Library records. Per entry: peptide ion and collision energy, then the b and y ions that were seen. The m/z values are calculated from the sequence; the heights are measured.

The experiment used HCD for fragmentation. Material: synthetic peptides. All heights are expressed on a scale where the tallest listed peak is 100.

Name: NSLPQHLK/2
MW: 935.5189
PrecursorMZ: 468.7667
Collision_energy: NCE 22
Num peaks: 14
147.113 4 y1
202.082 23 b2
260.197 3 y2
311.687 5 y5^2+
315.166 29 b3
368.229 10 y6^2+
397.256 3 y3
411.745 7 y7^2+
525.314 1 y4
622.367 100 y5
677.337 1 b6
735.451 19 y6
790.421 4 b7
822.483 4 y7

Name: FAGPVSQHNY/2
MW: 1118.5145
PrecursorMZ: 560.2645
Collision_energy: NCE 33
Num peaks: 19
182.081 7 y1
219.113 70 b2
276.134 21 b3
296.124 12 y2
373.187 1 b4
374.175 1 y6^2+
422.701 52 y7^2+
433.183 77 y3
451.212 22 y8^2+
469.728 1 b9^2+
472.255 2 b5
486.730 3 y9^2+
561.242 9 y4
648.274 100 y5
747.342 38 y6
824.405 2 b8
844.395 30 y7
901.416 72 y8
972.453 24 y9

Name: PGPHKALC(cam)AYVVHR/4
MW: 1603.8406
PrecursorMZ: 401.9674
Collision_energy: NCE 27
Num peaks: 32
155.081 12 b2
156.593 3 y2^2+
175.119 31 y1
195.100 2 b4^2+
206.127 14 y3^2+
255.661 6 y4^2+
259.148 8 b5^2+
294.666 8 b6^2+
311.497 2 b9^3+
312.178 57 y2
351.208 5 b7^2+
389.193 10 b4
406.225 2 y10^3+
411.246 100 y3
431.224 9 b8^2+
451.912 6 y11^3+
466.742 59 b9^2+
484.263 14 y12^3+
503.270 19 y13^3+
509.269 5 y8^2+
510.315 60 y4
517.288 6 b5
544.787 7 y9^2+
548.274 50 b10^2+
597.808 15 b11^2+
608.835 7 y10^2+
673.378 20 y5
677.364 3 y11^2+
701.409 3 b7
744.415 12 y6
904.446 6 y7
932.477 2 b9

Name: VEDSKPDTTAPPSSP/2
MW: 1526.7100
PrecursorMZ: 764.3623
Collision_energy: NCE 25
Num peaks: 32
116.071 12 y1
203.103 13 y2
229.118 6 b2
290.135 1 y3
344.145 2 b3
387.187 8 y4
431.177 4 b4
484.240 100 y5
487.227 1 b9^2+
522.746 2 b10^2+
555.277 4 y6
559.272 7 b5
571.272 4 b11^2+
592.793 1 y12^2+
619.799 3 b12^2+
650.307 1 y13^2+
656.325 1 y7
663.315 4 b13^2+
706.831 12 b14^2+
714.828 1 y14^2+
757.373 1 y8
771.352 1 b7
872.400 2 y9
969.452 6 y10
973.447 5 b9
1044.484 74 b10
1097.547 1 y11
1141.537 4 b11
1184.579 2 y12
1299.606 3 y13
1325.622 5 b13
1412.654 5 b14

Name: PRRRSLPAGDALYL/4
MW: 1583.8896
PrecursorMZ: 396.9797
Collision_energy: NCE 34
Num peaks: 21
132.102 34 y1
254.161 3 b2
256.165 1 b6^3+
283.685 2 b4^2+
288.516 1 b7^3+
295.165 10 y2
312.195 2 b8^3+
327.201 1 b5^2+
331.202 2 b9^3+
369.544 49 b10^3+
383.743 2 b6^2+
393.223 7 b11^3+
410.262 1 b3
432.270 1 b7^2+
467.788 2 b8^2+
496.299 11 b9^2+
553.812 100 b10^2+
589.331 33 b11^2+
645.873 5 b12^2+
991.591 1 b9
1106.618 1 b10

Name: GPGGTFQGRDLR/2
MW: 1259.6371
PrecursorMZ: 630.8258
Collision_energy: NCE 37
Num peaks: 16
155.081 9 b2
175.119 24 y1
212.103 5 b3
269.124 4 b4
288.203 100 y2
370.172 1 b5
403.230 2 y3
446.243 1 y7^2+
525.278 2 y9^2+
602.315 3 y11^2+
616.353 1 y5
645.299 1 b7
858.422 3 b9
973.449 47 b10
1086.533 2 b11
1106.570 1 y10

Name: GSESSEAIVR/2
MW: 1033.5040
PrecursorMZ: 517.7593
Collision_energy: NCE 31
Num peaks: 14
145.061 27 b2
175.119 27 y1
274.103 7 b3
274.187 23 y2
361.135 6 b4
381.211 4 y7^2+
387.271 19 y3
445.733 2 y8^2+
458.309 41 y4
489.249 3 y9^2+
587.351 33 y5
674.383 90 y6
761.415 100 y7
890.458 21 y8

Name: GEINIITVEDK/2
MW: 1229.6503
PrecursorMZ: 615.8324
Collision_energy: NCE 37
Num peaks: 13
147.113 22 y1
187.071 67 b2
262.140 60 y2
300.155 25 b3
391.182 53 y3
414.198 20 b4
490.251 43 y4
527.282 9 b5
591.298 95 y5
704.383 100 y6
817.467 39 y7
931.509 42 y8
1044.594 6 y9

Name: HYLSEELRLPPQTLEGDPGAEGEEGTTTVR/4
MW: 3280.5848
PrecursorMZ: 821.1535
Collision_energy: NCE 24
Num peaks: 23
175.119 4 y1
375.235 4 y3
571.304 6 b9^2+
619.830 4 b10^2+
634.352 20 y6
652.310 61 y13^2+
660.334 5 b17^3+
709.823 4 y14^2+
732.386 13 b12^2+
763.394 21 y7
782.910 13 b13^2+
839.452 19 b14^2+
903.973 16 b15^2+
932.484 6 b16^2+
949.458 30 y9
989.997 100 b17^2+
1067.034 21 b19^2+
1078.501 13 y10
1102.553 28 b20^2+
1141.600 7 b9
1167.074 12 b21^2+
1260.106 6 b23^2+
1303.612 9 y13